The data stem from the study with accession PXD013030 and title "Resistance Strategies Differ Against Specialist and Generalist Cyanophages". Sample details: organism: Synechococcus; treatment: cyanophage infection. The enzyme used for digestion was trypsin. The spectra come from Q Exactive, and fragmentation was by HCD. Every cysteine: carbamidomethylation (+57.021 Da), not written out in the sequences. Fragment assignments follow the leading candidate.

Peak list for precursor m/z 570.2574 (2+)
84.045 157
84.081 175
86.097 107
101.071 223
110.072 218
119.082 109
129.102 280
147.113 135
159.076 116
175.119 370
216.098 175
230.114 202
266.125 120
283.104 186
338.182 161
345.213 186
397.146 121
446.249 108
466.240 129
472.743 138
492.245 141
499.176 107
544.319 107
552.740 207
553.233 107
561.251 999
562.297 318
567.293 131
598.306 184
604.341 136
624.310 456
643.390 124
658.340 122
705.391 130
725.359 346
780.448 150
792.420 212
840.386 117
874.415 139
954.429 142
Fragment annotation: 175.119 = y1 +R, 338.182 = y2 +Y, 466.240 = y3 +Q, 567.293 = y4 +T, 624.310 = y5 +G, 725.359 = y6 +T, 840.386 = y7 +D, 954.429 = y8 +N, 283.104 = b3-NH3, 397.146 = b4-H2O, 499.176 = b5-NH3, 101.071 = a1, 561.251 = precursor-H2O^2, 159.076 = internal TG, 230.114 = internal TQ, 84.045 = imm Q-NH3
Top hit: QGNDTGTQYR (very high, 99%)
PTMs: none
Formula: C45H70N16O19
Share of listed intensity explained: 51%
Cleavages seen: 8 of 9
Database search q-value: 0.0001